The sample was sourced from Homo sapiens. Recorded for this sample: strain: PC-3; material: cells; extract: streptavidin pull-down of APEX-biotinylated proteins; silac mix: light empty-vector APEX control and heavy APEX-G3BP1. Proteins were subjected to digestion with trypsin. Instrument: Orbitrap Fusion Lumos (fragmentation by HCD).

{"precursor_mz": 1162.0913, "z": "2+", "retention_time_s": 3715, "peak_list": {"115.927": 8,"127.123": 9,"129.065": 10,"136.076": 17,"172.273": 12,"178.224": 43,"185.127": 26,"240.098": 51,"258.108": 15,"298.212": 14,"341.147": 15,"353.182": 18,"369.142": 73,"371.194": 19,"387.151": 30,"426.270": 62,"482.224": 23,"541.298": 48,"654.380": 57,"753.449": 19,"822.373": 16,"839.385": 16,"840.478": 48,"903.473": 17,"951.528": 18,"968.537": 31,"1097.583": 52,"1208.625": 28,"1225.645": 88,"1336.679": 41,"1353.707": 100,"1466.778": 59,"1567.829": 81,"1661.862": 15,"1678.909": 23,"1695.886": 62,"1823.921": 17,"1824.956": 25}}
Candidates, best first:
1. EQELQQTLQQEQSVLDQLR(+10.01) - 99%
Modifications: a heavy SILAC label on R19; Chemical formula: C90[13C]6H161N25[15N]4O37; Precursor error: -0.4 ppm; Cleavages seen: 16 of 18; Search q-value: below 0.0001; Source protein: Plectin (PLEC, Q15149); Position in protein: 2199-2217
Interpreted peaks:
  185.13 y1
  240.10 b2-H2O
  258.11 b2
  298.21 y2
  353.18 int QEL-H2O
  369.14 b3-H2O
  371.19 int QEL
  387.15 b3
  426.27 y3
  482.22 b4-H2O
  541.30 y4
  654.38 y5
  753.45 y6
  839.39 b7-H2O
  840.48 y7
  903.47 y15-H2O 2+
  968.54 y8
  1097.58 y9
  1208.63 y10-NH3
  1225.65 y10
  1336.68 y11-NH3
  1353.71 y11
  1466.78 y12
  1567.83 y13
  1695.89 y14